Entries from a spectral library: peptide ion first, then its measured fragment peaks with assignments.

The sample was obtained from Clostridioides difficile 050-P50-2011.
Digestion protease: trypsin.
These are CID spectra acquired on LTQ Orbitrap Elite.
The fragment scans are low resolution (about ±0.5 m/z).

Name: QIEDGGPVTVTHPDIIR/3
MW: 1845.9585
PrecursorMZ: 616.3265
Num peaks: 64
197.07 12
401.35 18 y3
440.40 10 b9-H2O^2+
468.27 13 b4-H2O
475.91 22 y8^2+
517.24 9
524.17 13
526.50 51 y9^2+
527.53 10
530.12 27
531.43 9
536.13 13
537.26 9
544.01 18
550.78 10
555.35 12
559.89 13
565.10 13
572.44 9
580.97 10
583.52 11
584.93 12
585.99 12
587.93 21
589.22 10
590.21 17
591.00 15
593.61 12
594.67 16
595.52 17
598.37 28
599.45 50
600.37 13
604.42 42
605.36 20
606.21 14
607.46 45
608.44 25
610.45 9 precursor-H2O^3+
624.64 18 y11^2+
653.08 36 y12^2+
653.88 13
656.54 9
681.61 100 y13^2+
682.49 12
715.13 14
717.08 11
730.13 12
739.12 75 y14^2+
740.01 22
746.74 9
750.44 16 y6
761.39 10
789.92 12
794.45 25
795.16 12
803.68 78 y15^2+
804.52 23
832.31 10
847.15 20
851.56 9 y7
923.57 9
971.52 9
1086.47 10
Probability: 99%